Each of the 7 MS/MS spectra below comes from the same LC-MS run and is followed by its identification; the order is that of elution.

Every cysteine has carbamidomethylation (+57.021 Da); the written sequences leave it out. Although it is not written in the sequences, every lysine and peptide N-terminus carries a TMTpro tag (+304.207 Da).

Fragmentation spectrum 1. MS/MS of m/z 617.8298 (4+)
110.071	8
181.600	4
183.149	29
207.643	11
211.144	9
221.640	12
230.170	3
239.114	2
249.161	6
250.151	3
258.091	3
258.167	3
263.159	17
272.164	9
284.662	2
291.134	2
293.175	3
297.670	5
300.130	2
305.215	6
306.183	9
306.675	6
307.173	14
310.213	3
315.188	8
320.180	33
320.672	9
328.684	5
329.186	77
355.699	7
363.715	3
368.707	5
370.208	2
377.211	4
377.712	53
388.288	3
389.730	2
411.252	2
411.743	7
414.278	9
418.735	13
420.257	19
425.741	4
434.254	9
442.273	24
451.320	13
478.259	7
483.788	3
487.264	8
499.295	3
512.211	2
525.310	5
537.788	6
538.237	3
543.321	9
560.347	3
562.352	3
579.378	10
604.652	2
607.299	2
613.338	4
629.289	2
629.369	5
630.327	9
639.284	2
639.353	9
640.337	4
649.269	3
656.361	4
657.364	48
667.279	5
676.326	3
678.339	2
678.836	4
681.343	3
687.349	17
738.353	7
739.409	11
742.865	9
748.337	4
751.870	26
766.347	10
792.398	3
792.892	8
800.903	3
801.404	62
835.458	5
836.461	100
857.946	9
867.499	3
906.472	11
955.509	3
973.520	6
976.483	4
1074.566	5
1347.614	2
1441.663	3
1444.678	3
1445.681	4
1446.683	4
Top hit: HTNPIVENGQTHPCQK, 99%
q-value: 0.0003
Annotated peaks: H immonium (110.07) | int. PI-CO (183.15) | int. PI (211.14) | b1²⁺ (221.64) | int. TH (239.11) | int. PC (258.09) | b2-H2O²⁺ (263.16) | b2²⁺ (272.16) | int. NGQ (300.13) | whole tag (305.22) | int. PIV (310.21) | b3-H2O²⁺ (320.18) | b3-NH3²⁺ (320.67) | b3²⁺ (329.19) | b4-H2O²⁺ (368.71) | y3²⁺ (370.21) | b4²⁺ (377.71) | a1 (414.28) | y4²⁺ (418.74) | b5-NH3²⁺ (425.74) | b5²⁺ (434.25) | b1 (442.27) | y1 (451.32) | b6²⁺ (483.79) | y5²⁺ (487.26) | b2-H2O (525.31) | y6²⁺ (537.79) | b2 (543.32) | y2-NH3 (562.35) | y2 (579.38) | y13³⁺ (604.65) | a3 (629.37) | y8²⁺ (630.33) | b3-H2O (639.35) | b3-NH3 (640.34) | b3 (657.36) | y9-H2O²⁺ (678.34) | y9-NH3²⁺ (678.84) | y9²⁺ (687.35) | y3 (739.41) | y10-H2O²⁺ (742.87) | y10²⁺ (751.87) | y11-H2O²⁺ (792.40) | y11-NH3²⁺ (792.89) | y11²⁺ (801.40) | y4 (836.46) | y12²⁺ (857.95) | b5 (867.50) | y13²⁺ (906.47) | y5 (973.52) | y6 (1074.57)

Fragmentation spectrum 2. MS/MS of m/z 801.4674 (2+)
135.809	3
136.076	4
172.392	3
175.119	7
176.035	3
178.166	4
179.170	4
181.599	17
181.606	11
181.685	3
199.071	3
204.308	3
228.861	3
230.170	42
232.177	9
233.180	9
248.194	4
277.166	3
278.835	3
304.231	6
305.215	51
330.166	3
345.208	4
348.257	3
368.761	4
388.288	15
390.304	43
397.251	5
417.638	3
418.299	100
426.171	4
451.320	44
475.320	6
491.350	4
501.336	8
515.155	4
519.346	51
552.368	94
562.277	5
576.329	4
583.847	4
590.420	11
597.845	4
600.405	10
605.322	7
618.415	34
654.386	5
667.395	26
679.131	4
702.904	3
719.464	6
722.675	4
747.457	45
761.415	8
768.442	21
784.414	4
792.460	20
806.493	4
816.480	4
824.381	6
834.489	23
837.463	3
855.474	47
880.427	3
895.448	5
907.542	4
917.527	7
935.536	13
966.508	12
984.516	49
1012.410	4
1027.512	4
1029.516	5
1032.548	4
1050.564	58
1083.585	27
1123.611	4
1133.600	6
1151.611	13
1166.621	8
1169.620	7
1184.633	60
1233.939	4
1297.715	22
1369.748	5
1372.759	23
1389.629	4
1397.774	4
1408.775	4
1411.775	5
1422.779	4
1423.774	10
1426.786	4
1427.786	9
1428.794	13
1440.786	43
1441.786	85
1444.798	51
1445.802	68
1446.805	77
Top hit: ITVESTDTK, 99%
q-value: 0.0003
Annotated peaks: whole tag (305.22) | int. TVE (330.17) | a1 (390.30) | b1 (418.30) | y1 (451.32) | a2 (491.35) | b2-H2O (501.34) | b2 (519.35) | y2 (552.37) | a3 (590.42) | b3-H2O (600.41) | b3 (618.42) | y3 (667.40) | a4 (719.46) | b4 (747.46) | y4 (768.44) | prec-H2O²⁺ (792.46) | a5 (806.49) | b5-H2O (816.48) | b5 (834.49) | y5-H2O (837.46) | y5 (855.47) | a6 (907.54) | b6-H2O (917.53) | b6 (935.54) | y6-H2O (966.51) | y6 (984.52) | b7-H2O (1032.55) | b7 (1050.56) | y7 (1083.59) | a8 (1123.61) | b8-H2O (1133.60) | b8 (1151.61) | y8-H2O (1166.62) | y8 (1184.63)

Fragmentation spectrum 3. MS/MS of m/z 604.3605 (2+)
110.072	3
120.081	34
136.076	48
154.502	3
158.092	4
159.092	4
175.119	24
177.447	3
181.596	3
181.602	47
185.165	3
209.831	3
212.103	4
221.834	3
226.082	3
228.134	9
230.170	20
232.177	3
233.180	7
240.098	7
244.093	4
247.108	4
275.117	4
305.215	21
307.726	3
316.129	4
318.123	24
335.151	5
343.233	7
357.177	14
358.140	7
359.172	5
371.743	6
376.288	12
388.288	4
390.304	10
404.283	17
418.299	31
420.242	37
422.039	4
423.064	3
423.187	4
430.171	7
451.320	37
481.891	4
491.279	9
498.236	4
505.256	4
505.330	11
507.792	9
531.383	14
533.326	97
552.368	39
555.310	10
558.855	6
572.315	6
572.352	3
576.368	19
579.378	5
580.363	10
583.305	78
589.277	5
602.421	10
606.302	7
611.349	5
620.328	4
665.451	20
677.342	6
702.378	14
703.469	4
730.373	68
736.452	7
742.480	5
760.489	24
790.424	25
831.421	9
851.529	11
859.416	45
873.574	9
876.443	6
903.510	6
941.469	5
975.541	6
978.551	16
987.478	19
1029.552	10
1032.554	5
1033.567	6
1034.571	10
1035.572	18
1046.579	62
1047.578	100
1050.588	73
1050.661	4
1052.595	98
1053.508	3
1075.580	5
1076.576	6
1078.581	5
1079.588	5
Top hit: ILATGICR, 90%
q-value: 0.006
Annotated peaks: y1-NH3 (158.09) | y1 (175.12) | whole tag (305.22) | y2-NH3 (318.12) | y2 (335.15) | a1 (390.30) | b1 (418.30) | y4 (505.26) | b2 (531.38) | y5-NH3 (589.28) | b3 (602.42) | y5 (606.30) | y6 (677.34) | b4 (703.47) | b5-H2O (742.48) | b5 (760.49) | y7 (790.42) | b6 (873.57)

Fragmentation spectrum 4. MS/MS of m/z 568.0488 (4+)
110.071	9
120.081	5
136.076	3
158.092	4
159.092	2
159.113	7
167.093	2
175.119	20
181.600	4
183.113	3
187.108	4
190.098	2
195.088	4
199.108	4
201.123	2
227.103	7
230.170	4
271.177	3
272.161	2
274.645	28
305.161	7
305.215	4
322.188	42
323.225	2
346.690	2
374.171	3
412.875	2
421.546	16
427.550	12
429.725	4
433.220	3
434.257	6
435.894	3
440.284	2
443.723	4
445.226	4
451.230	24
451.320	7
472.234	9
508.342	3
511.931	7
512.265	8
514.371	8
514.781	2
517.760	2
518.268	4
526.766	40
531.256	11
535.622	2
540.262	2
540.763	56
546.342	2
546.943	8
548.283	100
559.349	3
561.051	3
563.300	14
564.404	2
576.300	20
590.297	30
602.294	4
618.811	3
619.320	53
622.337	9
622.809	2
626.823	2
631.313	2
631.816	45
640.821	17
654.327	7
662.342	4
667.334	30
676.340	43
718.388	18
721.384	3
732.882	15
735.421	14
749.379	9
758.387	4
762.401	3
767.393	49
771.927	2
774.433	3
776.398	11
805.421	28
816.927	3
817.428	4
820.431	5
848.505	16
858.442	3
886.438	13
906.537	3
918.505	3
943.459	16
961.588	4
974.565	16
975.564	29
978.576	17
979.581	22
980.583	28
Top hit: EEWHGHVTALSVAPEFR, 99%
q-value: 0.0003
Annotated peaks: H immonium (110.07) | F immonium (120.08) | y1-NH3 (158.09) | W immonium (159.09) | int. SV-CO (159.11) | int. HG-CO (167.09) | y1 (175.12) | int. VT-H2O (183.11) | int. SV (187.11) | int. HG (195.09) | int. PE-CO (199.11) | int. VT (201.12) | int. PE (227.10) | int. VTA (272.16) | y4²⁺ (274.65) | y2-NH3 (305.16) | whole tag (305.22) | y2 (322.19) | int. PEF (374.17) | b8³⁺ (427.55) | y3-H2O (433.22) | b1 (434.26) | b4²⁺ (443.72) | y3 (451.23) | b5²⁺ (472.23) | y4-NH3 (531.26) | b6²⁺ (540.76) | y4 (548.28) | b2 (563.30) | b7²⁺ (590.30) | y5-NH3 (602.29) | y5 (619.32) | b8-H2O²⁺ (631.82) | b8²⁺ (640.82) | b9-H2O²⁺ (667.33) | b9²⁺ (676.34) | y6 (718.39) | a3 (721.38) | b10²⁺ (732.88) | b3 (749.38) | b11-H2O²⁺ (767.39) | b11²⁺ (776.40) | y7 (805.42) | b12-H2O²⁺ (816.93) | b12-H2O²⁺+i (817.43) | a4 (858.44) | b4 (886.44) | y8 (918.51) | b5 (943.46)

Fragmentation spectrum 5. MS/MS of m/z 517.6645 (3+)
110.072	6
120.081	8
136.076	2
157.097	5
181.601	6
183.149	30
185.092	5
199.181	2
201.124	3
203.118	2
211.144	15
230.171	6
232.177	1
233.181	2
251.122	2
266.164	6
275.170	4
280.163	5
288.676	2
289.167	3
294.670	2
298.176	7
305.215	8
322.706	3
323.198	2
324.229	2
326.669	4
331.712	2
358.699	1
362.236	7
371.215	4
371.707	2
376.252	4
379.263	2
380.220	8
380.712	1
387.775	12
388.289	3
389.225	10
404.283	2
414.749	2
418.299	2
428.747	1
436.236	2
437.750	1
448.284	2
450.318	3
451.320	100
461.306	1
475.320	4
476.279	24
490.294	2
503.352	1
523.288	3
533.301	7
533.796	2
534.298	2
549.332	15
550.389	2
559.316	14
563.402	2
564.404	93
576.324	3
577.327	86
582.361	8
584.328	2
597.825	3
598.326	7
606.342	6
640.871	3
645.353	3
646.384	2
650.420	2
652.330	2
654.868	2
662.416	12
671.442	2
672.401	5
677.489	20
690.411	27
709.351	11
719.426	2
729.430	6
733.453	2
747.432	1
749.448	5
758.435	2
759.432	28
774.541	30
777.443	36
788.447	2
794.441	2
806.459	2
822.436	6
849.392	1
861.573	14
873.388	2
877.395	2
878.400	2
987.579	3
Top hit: GNTISPIIK, 99%
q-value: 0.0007
Annotated peaks: int. SP-CO (157.10) | int. PI-CO (183.15) | int. SP (185.09) | int. IS (201.12) | int. PI (211.14) | int. ISP (298.18) | whole tag (305.22) | int. PII (324.23) | b1 (362.24) | y4-NH3²⁺ (379.26) | y4²⁺ (387.78) | a2 (448.28) | y1 (451.32) | b2 (476.28) | a3 (549.33) | b3-H2O (559.32) | y2 (564.40) | b3 (577.33) | a4 (662.42) | b4-H2O (672.40) | y3 (677.49) | b4 (690.41) | a5 (749.45) | b5-H2O (759.43) | y4 (774.54) | b5 (777.44) | y5 (861.57) | b7 (987.58)

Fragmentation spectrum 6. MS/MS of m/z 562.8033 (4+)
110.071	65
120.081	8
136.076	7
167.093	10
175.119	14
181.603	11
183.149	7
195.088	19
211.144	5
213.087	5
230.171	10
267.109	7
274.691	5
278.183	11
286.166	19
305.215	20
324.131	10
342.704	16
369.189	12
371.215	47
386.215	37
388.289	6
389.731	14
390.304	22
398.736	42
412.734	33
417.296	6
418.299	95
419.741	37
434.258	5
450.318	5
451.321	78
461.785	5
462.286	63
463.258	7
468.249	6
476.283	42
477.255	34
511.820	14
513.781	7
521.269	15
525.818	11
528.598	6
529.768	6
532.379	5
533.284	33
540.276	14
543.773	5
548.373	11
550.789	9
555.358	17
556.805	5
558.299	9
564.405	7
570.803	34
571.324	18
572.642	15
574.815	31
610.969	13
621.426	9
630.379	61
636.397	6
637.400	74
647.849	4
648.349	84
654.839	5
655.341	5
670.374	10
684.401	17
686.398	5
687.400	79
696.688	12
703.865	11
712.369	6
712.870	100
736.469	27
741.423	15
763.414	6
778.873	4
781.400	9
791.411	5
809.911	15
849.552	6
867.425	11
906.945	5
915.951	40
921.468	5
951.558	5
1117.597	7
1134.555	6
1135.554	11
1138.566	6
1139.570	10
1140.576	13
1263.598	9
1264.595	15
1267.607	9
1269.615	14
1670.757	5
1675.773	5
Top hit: ELHLNDNPM(ox)GDAGLK, 90%
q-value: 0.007
Annotated peaks: H immonium (110.07) | whole tag (305.22) | b3²⁺ (342.70) | b1 (434.26) | y1 (451.32) | b6²⁺ (513.78) | prec-H2O⁴⁺ (558.30) | y2 (564.41) | b7²⁺ (570.80) | y3 (621.43) | b3 (684.40) | b11²⁺ (778.87)

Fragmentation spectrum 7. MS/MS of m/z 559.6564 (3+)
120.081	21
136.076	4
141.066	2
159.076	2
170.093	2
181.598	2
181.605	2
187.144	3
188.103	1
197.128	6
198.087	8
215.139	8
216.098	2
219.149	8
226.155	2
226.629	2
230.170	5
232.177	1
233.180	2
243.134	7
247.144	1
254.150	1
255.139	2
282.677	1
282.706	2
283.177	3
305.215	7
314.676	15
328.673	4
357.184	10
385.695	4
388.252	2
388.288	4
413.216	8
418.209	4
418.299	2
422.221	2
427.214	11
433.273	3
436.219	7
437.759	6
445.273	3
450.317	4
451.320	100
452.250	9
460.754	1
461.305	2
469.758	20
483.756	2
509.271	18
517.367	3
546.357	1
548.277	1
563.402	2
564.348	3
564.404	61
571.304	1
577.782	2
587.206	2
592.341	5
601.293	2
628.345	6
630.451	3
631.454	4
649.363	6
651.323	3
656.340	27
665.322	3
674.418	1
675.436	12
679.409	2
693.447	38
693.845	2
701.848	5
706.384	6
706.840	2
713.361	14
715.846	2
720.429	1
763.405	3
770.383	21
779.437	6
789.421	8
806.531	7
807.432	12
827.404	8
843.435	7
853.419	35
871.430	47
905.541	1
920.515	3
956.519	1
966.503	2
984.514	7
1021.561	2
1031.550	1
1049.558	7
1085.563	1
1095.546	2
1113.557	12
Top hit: M(ox)GFGGTLEIK, 99%
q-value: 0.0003
Annotated peaks: F immonium (120.08) | int. GT-H2O (141.07) | int. GT (159.08) | int. TL-CO (187.14) | int. TL-H2O (197.13) | int. GGT-H2O (198.09) | int. TL (215.14) | int. GGT (216.10) | int. LE (243.13) | y2²⁺ (282.71) | whole tag (305.22) | b2-CH4SO (445.27) | y1 (451.32) | b1 (452.25) | b2 (509.27) | y2 (564.40) | b3-CH4SO (592.34) | a3 (628.35) | b4-CH4SO (649.36) | b3 (656.34) | y3-H2O (675.44) | y3 (693.45) | b5-CH4SO (706.38) | b4 (713.36) | b5 (770.38) | y4 (806.53) | b6-CH4SO (807.43) | a6 (843.44) | b6-H2O (853.42) | b6 (871.43) | b7-CH4SO (920.52) | a7 (956.52) | b7-H2O (966.50) | b7 (984.51) | b8-CH4SO (1049.56) | a8 (1085.56) | b8-H2O (1095.55) | b8 (1113.56)

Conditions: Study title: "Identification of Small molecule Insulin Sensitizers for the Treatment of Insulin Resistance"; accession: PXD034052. Sample: Mus musculus. Sample details: multiplex: pooled TMTpro-16plex channels of mixed experimental conditions. The proteins were cleaved with trypsin. Fragmentation was carried out by HCD, with Orbitrap Eclipse as the instrument.